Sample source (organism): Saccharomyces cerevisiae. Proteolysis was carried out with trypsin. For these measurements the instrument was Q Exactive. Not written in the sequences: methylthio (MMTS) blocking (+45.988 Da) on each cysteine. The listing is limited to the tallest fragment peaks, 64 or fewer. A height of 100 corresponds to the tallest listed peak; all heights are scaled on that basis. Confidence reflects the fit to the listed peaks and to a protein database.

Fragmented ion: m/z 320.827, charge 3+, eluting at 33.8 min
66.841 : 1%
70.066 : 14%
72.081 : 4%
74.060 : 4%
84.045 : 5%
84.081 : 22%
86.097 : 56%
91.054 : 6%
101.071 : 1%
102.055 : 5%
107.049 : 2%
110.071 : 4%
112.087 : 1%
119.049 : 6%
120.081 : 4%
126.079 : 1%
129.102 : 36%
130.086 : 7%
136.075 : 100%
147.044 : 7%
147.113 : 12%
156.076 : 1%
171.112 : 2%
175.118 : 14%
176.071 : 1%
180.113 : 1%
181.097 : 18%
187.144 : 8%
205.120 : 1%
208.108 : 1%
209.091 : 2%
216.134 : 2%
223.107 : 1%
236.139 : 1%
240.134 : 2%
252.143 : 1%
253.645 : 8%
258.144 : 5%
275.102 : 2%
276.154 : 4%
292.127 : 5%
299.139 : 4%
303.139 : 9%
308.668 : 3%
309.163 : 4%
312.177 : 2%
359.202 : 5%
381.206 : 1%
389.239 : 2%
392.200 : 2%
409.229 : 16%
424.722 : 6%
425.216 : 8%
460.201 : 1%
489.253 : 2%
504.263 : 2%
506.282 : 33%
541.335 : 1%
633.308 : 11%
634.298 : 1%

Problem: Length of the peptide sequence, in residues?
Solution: 7 residues in total.

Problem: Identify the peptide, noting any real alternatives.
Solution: YYQPPHR
Probability correct: 0.90
Other candidates: none in contention

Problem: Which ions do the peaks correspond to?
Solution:
70.066  immonium P
84.045  immonium Q-NH3
101.071  immonium Q
110.071  immonium H
112.087  immonium R-NH3
136.075  immonium Y
175.118  y1
205.120  y3^2+
253.645  y4^2+
292.127  internal YQ
299.139  a2
309.163  y5-NH3^2+
312.177  y2
392.200  y3-NH3
409.229  y3
489.253  y4-NH3
506.282  y4

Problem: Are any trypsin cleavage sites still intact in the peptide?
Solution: Missed cleavages: none.

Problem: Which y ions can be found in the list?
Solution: y1, y2, y3 and y4.